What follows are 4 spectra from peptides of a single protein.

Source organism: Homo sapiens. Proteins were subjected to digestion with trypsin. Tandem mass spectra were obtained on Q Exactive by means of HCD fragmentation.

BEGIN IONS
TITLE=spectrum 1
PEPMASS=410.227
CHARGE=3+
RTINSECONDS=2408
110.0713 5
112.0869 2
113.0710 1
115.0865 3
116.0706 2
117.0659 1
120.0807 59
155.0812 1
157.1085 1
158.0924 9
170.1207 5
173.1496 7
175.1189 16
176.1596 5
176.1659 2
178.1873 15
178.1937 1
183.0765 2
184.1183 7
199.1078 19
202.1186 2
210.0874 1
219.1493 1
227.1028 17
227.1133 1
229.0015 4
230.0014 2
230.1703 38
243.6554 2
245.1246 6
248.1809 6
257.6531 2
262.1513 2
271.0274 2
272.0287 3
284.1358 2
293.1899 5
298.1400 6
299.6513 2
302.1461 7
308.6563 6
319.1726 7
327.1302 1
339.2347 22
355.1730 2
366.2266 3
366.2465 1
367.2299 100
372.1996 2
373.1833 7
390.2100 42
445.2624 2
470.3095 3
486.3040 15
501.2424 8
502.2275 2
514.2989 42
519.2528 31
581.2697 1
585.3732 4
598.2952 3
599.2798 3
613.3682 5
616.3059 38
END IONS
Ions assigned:
- 175.1189: y1
- 262.1513: y2
- 319.1726: y3
- 390.2100: y4
- 519.2528: y5
- 616.3059: y6
- 308.6563: y6++
- 367.2299: b1
- 184.1183: b1++
- 514.2989: b2
- 257.6531: b2++
- 613.3682: b3
- 157.1085: y1-H2O
- 158.0924: y1-NH3
- 245.1246: y2-NH3
- 302.1461: y3-NH3
- 372.1996: y4-H2O
- 373.1833: y4-NH3
- 501.2424: y5-H2O
- 502.2275: y5-NH3
- 598.2952: y6-H2O
- 599.2798: y6-NH3
- 299.6513: y6-H2O++
- 339.2347: a1
- 486.3040: a2
- 585.3732: a3
- 199.1078: int(PE-CO)
- 227.1028: int(PE)
- 298.1400: int(PEA)
- 110.0713: H immonium
- 112.0869: R-NH3 immonium
- 120.0807: F immonium
- 230.1703: intact tag
Peptide candidates: {"(tmt)-HFVPEAGSR": "99%"}

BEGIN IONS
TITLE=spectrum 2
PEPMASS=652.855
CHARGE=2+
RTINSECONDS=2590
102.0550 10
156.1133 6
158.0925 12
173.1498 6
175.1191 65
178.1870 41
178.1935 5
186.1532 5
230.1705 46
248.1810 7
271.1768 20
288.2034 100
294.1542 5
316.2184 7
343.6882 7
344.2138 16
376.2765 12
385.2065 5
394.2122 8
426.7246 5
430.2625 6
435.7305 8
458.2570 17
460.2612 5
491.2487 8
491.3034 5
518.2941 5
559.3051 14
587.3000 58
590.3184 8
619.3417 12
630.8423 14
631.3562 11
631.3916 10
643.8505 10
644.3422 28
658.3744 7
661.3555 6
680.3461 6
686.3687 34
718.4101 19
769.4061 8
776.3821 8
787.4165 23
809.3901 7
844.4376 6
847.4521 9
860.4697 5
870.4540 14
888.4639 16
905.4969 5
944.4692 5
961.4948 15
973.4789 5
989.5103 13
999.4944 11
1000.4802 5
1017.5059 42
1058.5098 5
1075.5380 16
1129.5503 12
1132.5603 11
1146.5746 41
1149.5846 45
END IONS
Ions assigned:
- 175.1191: y1
- 288.2034: y2
- 518.2941: y4
- 619.3417: y5
- 718.4101: y6
- 847.4521: y7
- 961.4948: y8
- 344.2138: b1
- 458.2570: b2
- 587.3000: b3
- 686.3687: b4
- 787.4165: b5
- 888.4639: b6
- 1017.5059: b7
- 158.0925: y1-NH3
- 271.1768: y2-NH3
- 944.4692: y8-NH3
- 769.4061: b5-H2O
- 870.4540: b6-H2O
- 999.4944: b7-H2O
- 1000.4802: b7-NH3
- 316.2184: a1
- 430.2625: a2
- 559.3051: a3
- 658.3744: a4
- 860.4697: a6
- 989.5103: a7
- 643.8505: precursor-H2O++
- 644.3422: precursor-NH3++
- 102.0550: E immonium
- 230.1705: intact tag
Peptide candidates: {"(tmt)-NNEVTTEIR": "99%"}

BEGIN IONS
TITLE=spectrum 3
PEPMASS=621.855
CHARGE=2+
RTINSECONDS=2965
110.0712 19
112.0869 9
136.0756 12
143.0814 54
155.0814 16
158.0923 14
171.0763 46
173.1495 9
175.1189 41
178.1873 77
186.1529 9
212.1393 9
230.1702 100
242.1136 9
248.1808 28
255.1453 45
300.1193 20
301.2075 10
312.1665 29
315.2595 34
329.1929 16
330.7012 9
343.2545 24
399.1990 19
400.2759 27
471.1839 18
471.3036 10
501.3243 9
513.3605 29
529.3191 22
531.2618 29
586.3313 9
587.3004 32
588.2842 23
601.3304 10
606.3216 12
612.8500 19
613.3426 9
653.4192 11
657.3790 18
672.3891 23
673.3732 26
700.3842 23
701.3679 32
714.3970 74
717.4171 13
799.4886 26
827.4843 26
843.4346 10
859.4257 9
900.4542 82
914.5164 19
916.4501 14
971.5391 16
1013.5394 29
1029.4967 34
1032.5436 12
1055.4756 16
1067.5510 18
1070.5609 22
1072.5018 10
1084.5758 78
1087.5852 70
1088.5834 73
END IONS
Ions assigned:
- 175.1189: y1
- 329.1929: y3
- 586.3313: y6
- 843.4346: y8
- 900.4542: y9
- 343.2545: b1
- 400.2759: b2
- 529.3191: b3
- 657.3790: b4
- 714.3970: b5
- 827.4843: b6
- 914.5164: b7
- 971.5391: b8
- 158.0923: y1-NH3
- 255.1453: y2-NH3
- 312.1665: y3-NH3
- 399.1990: y4-NH3
- 315.2595: a1
- 501.3243: a3
- 799.4886: a6
- 612.8500: precursor-H2O++
- 613.3426: precursor-NH3++
- 242.1136: int(SGP)
- 112.0869: R-NH3 immonium
- 230.1702: intact tag
Peptide candidates: {"(tmt)-IGEQGISGPR": "99%"}

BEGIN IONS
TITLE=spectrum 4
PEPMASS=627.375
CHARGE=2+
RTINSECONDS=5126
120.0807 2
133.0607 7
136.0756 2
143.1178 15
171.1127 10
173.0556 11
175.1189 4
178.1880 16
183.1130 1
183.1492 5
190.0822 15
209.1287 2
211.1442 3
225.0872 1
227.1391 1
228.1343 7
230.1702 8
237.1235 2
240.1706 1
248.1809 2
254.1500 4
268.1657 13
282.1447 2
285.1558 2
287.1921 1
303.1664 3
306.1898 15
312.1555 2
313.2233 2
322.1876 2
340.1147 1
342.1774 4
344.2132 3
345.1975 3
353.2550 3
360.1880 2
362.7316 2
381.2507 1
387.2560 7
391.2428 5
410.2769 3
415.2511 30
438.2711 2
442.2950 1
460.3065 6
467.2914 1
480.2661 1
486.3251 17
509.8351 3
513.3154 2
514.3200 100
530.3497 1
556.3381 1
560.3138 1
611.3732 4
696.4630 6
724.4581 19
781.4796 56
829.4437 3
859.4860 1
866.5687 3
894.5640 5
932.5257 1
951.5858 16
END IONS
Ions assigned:
- 133.0607: y1
- 190.0822: y2
- 303.1664: y3
- 360.1880: y4
- 287.1921: b1
- 344.2132: b2
- 415.2511: b3
- 514.3200: b4
- 611.3732: b5
- 724.4581: b6
- 781.4796: b7
- 894.5640: b8
- 951.5858: b9
- 173.0556: y2-NH3
- 285.1558: y3-H2O
- 342.1774: y4-H2O
- 387.2560: a3
- 486.3251: a4
- 696.4630: a6
- 866.5687: a8
- 143.1178: int(AV-CO)
- 171.1127: int(AV)
- 183.1492: int(PI-CO)
- 211.1442: int(PI)
- 228.1343: int(GAV)
- 268.1657: int(AVP)
- 381.2507: int(AVPI)
- 438.2711: int(PIGIG)
- 230.1702: intact tag
Peptide candidates: {"(tmt)-GGAVPIGIGIGN": "99%"}

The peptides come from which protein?
Collagen alpha-3(VI) chain (COL6A3, P12111).